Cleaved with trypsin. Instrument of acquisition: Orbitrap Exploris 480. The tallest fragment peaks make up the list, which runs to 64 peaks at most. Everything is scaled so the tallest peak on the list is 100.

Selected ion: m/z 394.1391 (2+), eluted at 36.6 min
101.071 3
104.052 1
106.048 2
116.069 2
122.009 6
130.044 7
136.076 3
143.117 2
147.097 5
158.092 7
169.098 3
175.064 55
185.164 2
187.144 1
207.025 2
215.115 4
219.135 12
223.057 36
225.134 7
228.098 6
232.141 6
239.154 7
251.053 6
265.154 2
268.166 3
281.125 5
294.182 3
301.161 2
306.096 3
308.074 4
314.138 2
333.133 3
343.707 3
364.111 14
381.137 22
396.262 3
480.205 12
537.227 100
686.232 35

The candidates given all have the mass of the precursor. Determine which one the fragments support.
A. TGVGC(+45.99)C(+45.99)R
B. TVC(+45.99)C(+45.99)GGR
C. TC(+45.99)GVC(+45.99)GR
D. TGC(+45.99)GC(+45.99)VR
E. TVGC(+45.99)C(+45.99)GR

Pick C, TC(+45.99)GVC(+45.99)GR.

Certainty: confident
What each peak is: 232.141 (y2 +GR), 381.137 (y3 +C(+45.99)), 480.205 (y4 +V), 537.227 (y5 +G), 686.232 (y6 +C(+45.99)), 251.053 (b2 +TC(+45.99)), 308.074 (b3 +G), 158.092 (y1-NH3), 215.115 (y2-NH3), 364.111 (y3-NH3), 223.057 (a2), 207.025 (int(C(+45.99)G)), 306.096 (int(C(+45.99)GV))